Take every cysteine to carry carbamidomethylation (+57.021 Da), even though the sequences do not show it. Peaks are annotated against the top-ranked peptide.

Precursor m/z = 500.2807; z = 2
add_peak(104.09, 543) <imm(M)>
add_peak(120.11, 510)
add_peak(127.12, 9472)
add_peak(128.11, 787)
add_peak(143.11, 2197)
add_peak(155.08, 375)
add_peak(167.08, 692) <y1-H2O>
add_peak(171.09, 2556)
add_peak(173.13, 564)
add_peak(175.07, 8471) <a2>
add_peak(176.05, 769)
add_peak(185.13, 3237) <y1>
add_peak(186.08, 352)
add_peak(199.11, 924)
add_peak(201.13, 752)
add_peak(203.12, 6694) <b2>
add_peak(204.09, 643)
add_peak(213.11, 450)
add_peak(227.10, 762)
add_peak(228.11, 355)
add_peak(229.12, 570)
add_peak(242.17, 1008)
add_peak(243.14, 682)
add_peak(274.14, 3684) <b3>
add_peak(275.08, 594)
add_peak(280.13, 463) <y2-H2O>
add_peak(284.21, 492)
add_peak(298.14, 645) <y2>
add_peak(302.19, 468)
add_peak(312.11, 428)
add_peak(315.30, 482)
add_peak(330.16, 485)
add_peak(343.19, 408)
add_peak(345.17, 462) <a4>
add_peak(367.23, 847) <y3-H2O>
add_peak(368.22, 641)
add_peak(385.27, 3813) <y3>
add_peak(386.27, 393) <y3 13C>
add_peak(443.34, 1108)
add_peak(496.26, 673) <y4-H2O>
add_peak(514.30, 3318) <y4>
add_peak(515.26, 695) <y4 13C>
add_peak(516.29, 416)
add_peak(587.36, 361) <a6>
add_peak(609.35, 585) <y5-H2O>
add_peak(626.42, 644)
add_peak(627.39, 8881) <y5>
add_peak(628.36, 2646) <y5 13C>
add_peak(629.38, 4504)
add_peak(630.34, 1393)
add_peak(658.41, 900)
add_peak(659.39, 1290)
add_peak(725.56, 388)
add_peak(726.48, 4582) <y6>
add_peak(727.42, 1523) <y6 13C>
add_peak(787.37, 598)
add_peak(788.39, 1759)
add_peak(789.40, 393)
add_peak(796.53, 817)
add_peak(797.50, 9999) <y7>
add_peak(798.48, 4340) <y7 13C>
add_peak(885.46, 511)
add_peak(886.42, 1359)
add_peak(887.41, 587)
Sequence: AMAVLESLR(+10)
Match probability: 99%
Precursor mass error: +1.0 ppm | Matched intensity: 60% | Bonds covered: 7 of 8 | From protein: Glutamine--tRNA ligase (QARS1, P47897) | Location: 568-576 | Species: Homo sapiens | Order not fixed by the main ion series: A1-M2

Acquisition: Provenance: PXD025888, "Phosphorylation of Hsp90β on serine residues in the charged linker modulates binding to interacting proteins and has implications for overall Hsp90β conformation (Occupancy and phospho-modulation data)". Origin (species): Homo sapiens. Instrument | Orbitrap Fusion. The fragment scans are low resolution (about ±0.5 m/z).